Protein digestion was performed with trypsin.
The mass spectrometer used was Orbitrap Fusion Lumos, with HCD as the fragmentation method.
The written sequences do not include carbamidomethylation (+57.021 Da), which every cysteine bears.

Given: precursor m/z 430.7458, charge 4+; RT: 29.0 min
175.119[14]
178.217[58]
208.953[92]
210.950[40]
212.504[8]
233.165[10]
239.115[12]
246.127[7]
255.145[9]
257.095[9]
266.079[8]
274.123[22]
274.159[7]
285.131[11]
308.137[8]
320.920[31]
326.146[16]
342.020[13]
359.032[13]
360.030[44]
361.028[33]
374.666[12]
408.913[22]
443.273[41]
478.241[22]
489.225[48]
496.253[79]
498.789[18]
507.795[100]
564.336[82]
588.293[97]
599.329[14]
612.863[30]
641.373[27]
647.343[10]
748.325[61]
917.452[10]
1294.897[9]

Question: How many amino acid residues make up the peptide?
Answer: A total of 15 residues.

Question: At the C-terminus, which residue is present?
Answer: Arginine (R).

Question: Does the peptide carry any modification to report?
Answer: No, nothing to report.

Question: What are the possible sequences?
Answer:
  HTSLGPLEAKRQNLR - high

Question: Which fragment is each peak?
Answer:
175.119	y1
239.115	b2
308.137	b3-H2O
326.146	b3
408.913	y10^3
443.273	y7^2
478.241	b5-H2O
496.253	b5
498.789	y8-H2O^2
507.795	y8^2
564.336	y9^2
612.863	y10^2
641.373	y11^2

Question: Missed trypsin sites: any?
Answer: Total missed: 2 (after K10 and R11).

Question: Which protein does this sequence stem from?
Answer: MACPF domain-containing protein (EGK_00816, G7MH96), residues 470 to 484; the same sequence is also encoded elsewhere (other genes: 1).

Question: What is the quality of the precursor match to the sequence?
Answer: Computed m/z 430.7458, giving +0.1 ppm error.

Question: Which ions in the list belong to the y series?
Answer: y1, y7, y8, y9, y10 and y11.